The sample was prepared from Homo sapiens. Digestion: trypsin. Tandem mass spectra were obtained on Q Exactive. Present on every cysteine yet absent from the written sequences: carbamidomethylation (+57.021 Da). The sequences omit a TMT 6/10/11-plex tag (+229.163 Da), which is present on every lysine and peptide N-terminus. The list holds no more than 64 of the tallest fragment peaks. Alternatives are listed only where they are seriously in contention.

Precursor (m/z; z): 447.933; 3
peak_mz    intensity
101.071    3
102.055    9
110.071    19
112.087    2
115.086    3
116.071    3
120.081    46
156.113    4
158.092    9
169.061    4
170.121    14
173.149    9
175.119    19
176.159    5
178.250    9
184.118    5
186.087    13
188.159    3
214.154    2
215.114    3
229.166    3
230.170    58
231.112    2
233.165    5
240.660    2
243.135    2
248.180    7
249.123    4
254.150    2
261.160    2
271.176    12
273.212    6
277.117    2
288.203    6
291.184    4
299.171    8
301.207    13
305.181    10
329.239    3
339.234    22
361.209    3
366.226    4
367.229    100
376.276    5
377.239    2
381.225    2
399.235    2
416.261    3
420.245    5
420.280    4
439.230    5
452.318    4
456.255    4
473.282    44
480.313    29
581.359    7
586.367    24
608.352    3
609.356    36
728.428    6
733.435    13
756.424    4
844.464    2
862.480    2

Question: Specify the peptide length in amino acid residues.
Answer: It has 9 residues.

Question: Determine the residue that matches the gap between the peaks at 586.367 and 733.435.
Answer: Between the peaks lies a gap of 147.068, matching phenylalanine (F), for which the residue mass is 147.068.

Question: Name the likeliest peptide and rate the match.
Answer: HLEFLGQLR
Confidence: very strong, 99%

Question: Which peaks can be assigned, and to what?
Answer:
175.119 y1
288.203 y2
416.261 y3
473.282 y4
586.367 y5
733.435 y6
862.480 y7
367.229 b1
184.118 b1 2+
480.313 b2
240.660 b2 2+
609.356 b3
305.181 b3 2+
756.424 b4
158.092 y1-NH3
271.176 y2-NH3
399.235 y3-NH3
456.255 y4-NH3
844.464 y7-H2O
339.234 a1
452.318 a2
581.359 a3
728.428 a4
186.087 internal GQ
233.165 internal FL-CO
243.135 internal LE
249.123 internal EF-CO
261.160 internal FL
277.117 internal EF
299.171 internal LGQ
101.071 immonium Q
102.055 immonium E
110.071 immonium H
112.087 immonium R-NH3
120.081 immonium F
230.170 tag ion

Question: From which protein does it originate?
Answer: Kinesin light chain 3 (KLC3, Q6P597), residues 146 to 154 (shared; other genes: 1).

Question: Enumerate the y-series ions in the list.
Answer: y1, y2, y3, y4, y5, y6 and y7.